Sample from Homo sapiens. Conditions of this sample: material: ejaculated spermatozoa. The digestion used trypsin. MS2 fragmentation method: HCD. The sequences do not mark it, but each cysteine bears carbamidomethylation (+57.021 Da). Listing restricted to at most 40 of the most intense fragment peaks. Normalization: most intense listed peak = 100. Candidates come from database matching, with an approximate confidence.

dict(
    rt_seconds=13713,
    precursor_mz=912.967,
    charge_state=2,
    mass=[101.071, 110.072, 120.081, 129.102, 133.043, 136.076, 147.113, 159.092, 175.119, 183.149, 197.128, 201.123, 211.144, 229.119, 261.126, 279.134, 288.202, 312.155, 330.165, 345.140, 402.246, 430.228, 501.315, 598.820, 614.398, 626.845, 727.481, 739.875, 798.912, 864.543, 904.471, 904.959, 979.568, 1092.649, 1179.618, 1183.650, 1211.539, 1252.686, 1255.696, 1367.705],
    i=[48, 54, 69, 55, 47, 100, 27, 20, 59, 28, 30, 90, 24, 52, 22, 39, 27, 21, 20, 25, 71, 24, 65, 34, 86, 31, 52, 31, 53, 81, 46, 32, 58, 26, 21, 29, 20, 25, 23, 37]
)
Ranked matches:
* DLTQDCLDHLLVNLR	near certain, 99%
Modifications: only the fixed ones
Formula: C77H129N23O26S
Matched intensity: 63%
Bonds covered: 13 of 14
Precursor neutral mass: 1823.919 Da
Fragment assignments:
| m/z | ion |
|---|---|
| 175.12 | y1 +R |
| 288.20 | y2 +L |
| 402.25 | y3 +N |
| 501.32 | y4 +V |
| 614.40 | y5 +L |
| 727.48 | y6 +L |
| 864.54 | y7 +H |
| 979.57 | y8 +D |
| 1092.65 | y9 +L |
| 1252.69 | y10 +C |
| 626.85 | y10 2+ |
| 1367.71 | y11 +D |
| 798.91 | y13 2+ +TQ |
| 229.12 | b2 +DL |
| 330.17 | b3 +T |
| 1211.54 | b10 |
| 739.88 | y12-NH3 2+ |
| 312.16 | b3-H2O |
| 201.12 | a2 |
| 345.14 | internal-TQD |
| 101.07 | imm. Q |
| 110.07 | imm. H |
| 133.04 | imm. C(cam) |